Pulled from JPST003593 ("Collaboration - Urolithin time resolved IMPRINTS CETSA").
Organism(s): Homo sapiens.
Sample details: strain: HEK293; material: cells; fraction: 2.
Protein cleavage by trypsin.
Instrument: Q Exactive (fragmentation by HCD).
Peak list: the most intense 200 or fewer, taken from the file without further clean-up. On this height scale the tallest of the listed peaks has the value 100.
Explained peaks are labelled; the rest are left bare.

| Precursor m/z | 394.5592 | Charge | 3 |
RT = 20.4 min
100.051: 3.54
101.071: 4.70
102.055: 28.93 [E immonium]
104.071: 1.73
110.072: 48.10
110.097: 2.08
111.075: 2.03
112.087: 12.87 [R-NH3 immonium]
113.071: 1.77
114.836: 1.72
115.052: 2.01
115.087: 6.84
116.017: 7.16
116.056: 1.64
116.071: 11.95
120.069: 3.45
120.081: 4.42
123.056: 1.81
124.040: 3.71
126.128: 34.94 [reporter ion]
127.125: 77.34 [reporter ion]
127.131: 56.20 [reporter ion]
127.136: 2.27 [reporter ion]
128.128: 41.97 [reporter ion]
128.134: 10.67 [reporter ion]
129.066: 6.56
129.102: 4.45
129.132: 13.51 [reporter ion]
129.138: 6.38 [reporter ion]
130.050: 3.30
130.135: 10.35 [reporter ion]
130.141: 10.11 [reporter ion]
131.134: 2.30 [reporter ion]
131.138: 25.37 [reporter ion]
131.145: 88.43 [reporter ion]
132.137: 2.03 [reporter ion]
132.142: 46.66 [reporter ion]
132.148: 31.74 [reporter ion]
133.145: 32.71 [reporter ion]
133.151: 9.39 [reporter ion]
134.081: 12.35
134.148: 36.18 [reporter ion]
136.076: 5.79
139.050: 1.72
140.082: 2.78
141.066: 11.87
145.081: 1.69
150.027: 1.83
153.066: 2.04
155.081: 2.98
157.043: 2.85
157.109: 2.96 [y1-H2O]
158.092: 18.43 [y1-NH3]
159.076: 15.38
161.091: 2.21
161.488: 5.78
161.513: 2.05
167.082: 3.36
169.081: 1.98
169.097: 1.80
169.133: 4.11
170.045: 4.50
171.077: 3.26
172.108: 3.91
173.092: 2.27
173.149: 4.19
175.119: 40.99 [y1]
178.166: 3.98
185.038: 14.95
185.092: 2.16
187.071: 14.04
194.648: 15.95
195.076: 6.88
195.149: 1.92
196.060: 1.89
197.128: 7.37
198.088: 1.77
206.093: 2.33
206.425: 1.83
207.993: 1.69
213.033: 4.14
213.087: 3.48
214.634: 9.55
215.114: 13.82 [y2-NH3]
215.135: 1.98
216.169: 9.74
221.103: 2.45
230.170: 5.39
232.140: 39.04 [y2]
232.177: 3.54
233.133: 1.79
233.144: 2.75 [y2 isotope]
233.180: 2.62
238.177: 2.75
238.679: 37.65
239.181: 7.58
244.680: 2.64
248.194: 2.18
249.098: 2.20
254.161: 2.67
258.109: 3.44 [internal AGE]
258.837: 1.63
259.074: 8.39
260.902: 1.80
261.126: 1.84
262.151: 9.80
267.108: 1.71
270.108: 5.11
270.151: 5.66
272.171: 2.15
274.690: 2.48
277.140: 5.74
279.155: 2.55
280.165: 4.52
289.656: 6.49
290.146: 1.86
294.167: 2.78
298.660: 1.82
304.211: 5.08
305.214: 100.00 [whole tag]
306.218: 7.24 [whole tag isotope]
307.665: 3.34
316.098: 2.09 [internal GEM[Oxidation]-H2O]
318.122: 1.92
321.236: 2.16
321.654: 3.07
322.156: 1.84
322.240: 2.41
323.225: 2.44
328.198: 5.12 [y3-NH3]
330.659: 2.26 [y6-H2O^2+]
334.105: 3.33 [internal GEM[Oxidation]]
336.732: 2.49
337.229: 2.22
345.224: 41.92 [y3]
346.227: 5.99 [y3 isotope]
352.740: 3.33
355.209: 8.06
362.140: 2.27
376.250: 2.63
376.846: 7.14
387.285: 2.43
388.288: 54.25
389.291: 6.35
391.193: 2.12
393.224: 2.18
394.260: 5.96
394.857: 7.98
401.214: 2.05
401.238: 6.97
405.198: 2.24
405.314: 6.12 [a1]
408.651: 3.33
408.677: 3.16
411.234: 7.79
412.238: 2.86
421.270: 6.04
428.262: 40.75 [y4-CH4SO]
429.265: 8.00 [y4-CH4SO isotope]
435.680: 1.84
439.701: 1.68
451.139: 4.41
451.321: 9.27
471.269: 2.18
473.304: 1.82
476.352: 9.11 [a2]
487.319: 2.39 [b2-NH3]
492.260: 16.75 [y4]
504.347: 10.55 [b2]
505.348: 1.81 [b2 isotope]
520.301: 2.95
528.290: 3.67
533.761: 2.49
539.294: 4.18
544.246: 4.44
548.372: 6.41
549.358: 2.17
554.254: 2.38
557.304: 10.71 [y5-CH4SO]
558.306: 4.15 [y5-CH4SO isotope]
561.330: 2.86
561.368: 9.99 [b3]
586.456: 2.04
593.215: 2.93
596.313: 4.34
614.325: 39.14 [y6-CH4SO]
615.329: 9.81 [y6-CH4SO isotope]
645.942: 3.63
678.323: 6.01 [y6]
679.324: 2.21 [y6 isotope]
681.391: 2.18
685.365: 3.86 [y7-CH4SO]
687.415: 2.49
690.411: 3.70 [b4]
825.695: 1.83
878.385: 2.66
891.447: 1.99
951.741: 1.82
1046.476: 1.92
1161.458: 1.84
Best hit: K[TMTpro]AGEM[Oxidation]LGR 0.60; [TMTpro]-KAGEM[Oxidation]LGR 0.25; none of these 0.15
Too few site-determining ions to place the modification firmly.